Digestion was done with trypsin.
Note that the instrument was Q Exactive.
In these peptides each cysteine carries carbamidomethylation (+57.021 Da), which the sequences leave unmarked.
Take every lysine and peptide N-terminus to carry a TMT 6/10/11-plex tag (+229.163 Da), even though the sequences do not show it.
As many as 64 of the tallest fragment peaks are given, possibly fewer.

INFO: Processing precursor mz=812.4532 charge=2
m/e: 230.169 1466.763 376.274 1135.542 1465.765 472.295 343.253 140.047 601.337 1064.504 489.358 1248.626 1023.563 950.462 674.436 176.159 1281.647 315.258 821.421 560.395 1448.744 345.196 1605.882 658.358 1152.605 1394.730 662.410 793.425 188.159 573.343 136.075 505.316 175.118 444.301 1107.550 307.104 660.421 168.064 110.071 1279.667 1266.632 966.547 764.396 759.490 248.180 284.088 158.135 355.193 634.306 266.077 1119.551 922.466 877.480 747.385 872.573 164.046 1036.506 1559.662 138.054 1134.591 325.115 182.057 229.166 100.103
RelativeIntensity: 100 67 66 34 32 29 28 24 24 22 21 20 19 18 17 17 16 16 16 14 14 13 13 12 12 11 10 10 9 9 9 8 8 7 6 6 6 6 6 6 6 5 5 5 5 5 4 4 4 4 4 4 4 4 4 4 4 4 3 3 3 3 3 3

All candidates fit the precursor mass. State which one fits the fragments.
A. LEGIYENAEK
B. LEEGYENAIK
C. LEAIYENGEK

B - LEEGYENAIK.

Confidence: very strong
Matched peaks:
136.075: Imm-Y
230.169: cleaved tag
315.258: a1
343.253: b1
376.274: y1
444.301: a2
472.295: b2
489.358: y2
560.395: y3
573.343: a3
601.337: b3
658.358: b4
674.436: y4
793.425: a5
821.421: b5
922.466: a6
950.462: b6
966.547: y6
1023.563: y7
1036.506: a7
1064.504: b7
1107.550: a8
1134.591: y8-H2O
1135.542: b8
1152.605: y8
1248.626: b9
1281.647: y9